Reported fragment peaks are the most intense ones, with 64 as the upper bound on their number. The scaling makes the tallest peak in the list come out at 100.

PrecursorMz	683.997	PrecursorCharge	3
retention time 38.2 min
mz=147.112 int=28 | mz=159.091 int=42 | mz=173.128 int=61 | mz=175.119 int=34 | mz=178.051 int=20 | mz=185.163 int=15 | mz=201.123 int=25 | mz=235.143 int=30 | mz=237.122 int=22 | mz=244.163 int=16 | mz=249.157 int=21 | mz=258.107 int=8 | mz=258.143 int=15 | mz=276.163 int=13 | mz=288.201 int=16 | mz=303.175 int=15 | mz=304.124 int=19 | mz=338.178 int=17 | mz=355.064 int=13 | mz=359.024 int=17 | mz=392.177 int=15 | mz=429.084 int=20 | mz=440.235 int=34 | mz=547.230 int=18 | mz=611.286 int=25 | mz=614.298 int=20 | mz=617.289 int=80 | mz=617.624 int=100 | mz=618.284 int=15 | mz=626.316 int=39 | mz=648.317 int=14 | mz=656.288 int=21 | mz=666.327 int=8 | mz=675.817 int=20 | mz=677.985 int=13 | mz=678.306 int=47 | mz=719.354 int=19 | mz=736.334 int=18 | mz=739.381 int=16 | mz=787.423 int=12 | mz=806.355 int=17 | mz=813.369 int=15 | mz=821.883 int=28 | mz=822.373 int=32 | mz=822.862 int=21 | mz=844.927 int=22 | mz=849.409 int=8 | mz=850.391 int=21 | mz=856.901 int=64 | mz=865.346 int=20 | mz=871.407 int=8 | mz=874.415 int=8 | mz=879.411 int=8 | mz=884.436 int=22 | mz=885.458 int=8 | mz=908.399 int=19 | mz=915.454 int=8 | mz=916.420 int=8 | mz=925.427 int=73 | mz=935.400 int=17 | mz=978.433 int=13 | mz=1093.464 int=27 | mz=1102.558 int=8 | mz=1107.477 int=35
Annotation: 159.091 (immonium W); 173.128 (a2); 175.119 (y1); 201.123 (b2); 303.175 (y2); 338.178 (b3); 440.235 (y3); 617.289 (y14^3); 617.624 (y14^3 13C); 626.316 (y4); 656.288 (b11^2); 677.985 (precursor-H2O^3); 856.901 (y13^2); 874.415 (b14^2); 916.420 (y14-H2O^2); 925.427 (y14^2)
Possible peptides:
1) TVHSVRDEEEELWHQR (90%)
Modified residues: none; Elemental formula: C87H132N28O30; Calculated mass: 2048.9664 Da; Matched intensity: 42%; Measured neutral mass: 2048.969 Da; Stretches of unproven order: T1-V2, S4-E11

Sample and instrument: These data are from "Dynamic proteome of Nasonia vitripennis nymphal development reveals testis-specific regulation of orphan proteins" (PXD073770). The sample is from Nasonia vitripennis. Protein digestion was performed with trypsin. MS used: Q Exactive HF.